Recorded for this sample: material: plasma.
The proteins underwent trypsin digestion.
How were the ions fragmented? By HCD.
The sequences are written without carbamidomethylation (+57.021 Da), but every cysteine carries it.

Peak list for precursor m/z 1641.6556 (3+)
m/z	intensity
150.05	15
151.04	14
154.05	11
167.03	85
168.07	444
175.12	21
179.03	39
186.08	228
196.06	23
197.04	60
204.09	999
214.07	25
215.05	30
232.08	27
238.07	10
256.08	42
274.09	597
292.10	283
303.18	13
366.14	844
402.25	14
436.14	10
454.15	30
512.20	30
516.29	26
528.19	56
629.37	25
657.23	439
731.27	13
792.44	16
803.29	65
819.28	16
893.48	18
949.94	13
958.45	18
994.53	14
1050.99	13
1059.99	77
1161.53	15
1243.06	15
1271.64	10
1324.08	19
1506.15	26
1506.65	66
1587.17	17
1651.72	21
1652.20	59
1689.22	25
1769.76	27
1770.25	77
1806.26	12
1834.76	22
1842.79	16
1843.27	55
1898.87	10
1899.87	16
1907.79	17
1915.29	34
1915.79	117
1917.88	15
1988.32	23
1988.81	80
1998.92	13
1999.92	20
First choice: QDQCIYN(+3007.06)TTYLNVQR
Estimated probability: 0.90
Modifications: an N-glycan of composition HexNAc5Hex6Fuc1NeuAc3 on N7
Chemical formula: C196H312N32O111S
Precursor error: -0.5 ppm
Share of listed intensity explained: 76%
Bonds covered: 9 of 14
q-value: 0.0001
Neutral mass: 4921.945 Da
Fragment assignments:
150.05	15	?
151.04	14	?
154.05	11	?
167.03	85	?
168.07	444	oxonium HexNAc-2H2O
175.12	21	y1
179.03	39	?
186.08	228	oxonium HexNAc-H2O
196.06	23	?
197.04	60	?
204.09	999	oxonium HexNAc
214.07	25	?
215.05	30	?
232.08	27	?
238.07	10	?
256.08	42	?
274.09	597	oxonium NeuAc-H2O
292.10	283	oxonium NeuAc
303.18	13	y2
366.14	844	oxonium HexHexNAc
402.25	14	y3
436.14	10	?
454.15	30	?
512.20	30	oxonium HexHexNAcFuc
516.29	26	y4
528.19	56	oxonium Hex2HexNAc
629.37	25	y5
657.23	439	oxonium HexHexNAcNeuAc
731.27	13	?
792.44	16	y6
803.29	65	?
819.28	16	?
893.48	18	y7
949.94	13	?
958.45	18	Y0^2
994.53	14	y8
1050.99	13	?
1059.99	77	Y1^2
1161.53	15	Y2^2
1243.06	15	?
1271.64	10	y10
1324.08	19	?
1506.15	26	?
1506.65	66	?
1587.17	17	?
1651.72	21	?
1652.20	59	?
1689.22	25	?
1769.76	27	?
1770.25	77	?
1806.26	12	?
1834.76	22	?
1842.79	16	?
1843.27	55	?
1898.87	10	?
1899.87	16	?
1907.79	17	?
1915.29	34	?
1915.79	117	?
1917.88	15	?
1988.32	23	?
1988.81	80	?
1998.92	13	?
1999.92	20	?